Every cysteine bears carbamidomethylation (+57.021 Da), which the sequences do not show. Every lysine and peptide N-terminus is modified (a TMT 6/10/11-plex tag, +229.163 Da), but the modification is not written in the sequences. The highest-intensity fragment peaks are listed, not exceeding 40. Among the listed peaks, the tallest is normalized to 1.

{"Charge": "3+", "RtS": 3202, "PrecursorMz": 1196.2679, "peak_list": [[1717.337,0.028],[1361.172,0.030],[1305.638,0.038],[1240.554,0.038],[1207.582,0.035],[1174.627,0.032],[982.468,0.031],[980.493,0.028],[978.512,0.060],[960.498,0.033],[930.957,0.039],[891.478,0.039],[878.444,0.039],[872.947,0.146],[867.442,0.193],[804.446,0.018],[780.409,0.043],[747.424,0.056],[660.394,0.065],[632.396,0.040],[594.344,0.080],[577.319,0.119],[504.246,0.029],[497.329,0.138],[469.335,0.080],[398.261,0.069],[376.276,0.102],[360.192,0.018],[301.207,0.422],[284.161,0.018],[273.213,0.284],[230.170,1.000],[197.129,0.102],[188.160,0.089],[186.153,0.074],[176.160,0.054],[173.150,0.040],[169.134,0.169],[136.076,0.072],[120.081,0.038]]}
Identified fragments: 376.276 y1, 594.344 y2, 780.409 y4, 867.442 y5, 982.468 y6, 1240.554 y8, 872.947 y10++, 301.207 b1, 398.261 b2, 497.329 b3, 660.394 b4, 747.424 b5, 804.446 b6, 891.478 b7, 978.512 b8, 1174.627 b10, 577.319 y2-NH3, 960.498 b8-H2O, 273.213 a1, 469.335 a3, 632.396 a4, 169.134 internal-PV-CO, 197.129 internal-PV, 284.161 internal-SPV, 360.192 internal-PVY, 504.246 internal-PVYSG, 120.081 Imm-F, 136.076 Imm-Y, 230.170 tag ion
Sequence: APVYSGSSPVSGYFVDFKEEDSGEW[Dioxidation]K (prob. 90%)
Modifications: dioxidation on W25 | Chemical formula: C155[13C]12H243N32[15N]3O52 | Calculated monoisotopic mass: 3585.7760 Da | Error: +1.6 ppm | Source protein: Myomesin 2 (Myom2, Q14BI5) | Residues: 835-860 | Order not shown by the fragments: P9-V10, S11-D16, F17-K18, G23-E24

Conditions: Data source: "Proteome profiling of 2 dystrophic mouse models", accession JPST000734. The sample originates from Mus musculus. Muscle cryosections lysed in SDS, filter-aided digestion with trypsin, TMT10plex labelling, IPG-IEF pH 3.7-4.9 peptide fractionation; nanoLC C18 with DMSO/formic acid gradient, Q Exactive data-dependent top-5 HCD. Sample conditions: strain: C57BL/6 background; material: tibialis anterior muscle; health: mixed: healthy and Duchenne muscular dystrophy models; time: 80 weeks of age; multiplexed genotypes: wild type, mdx, mdx52 (3 mice each); fraction: IEF fraction 36. Digest: trypsin. Instrument and fragmentation method: Q Exactive, HCD.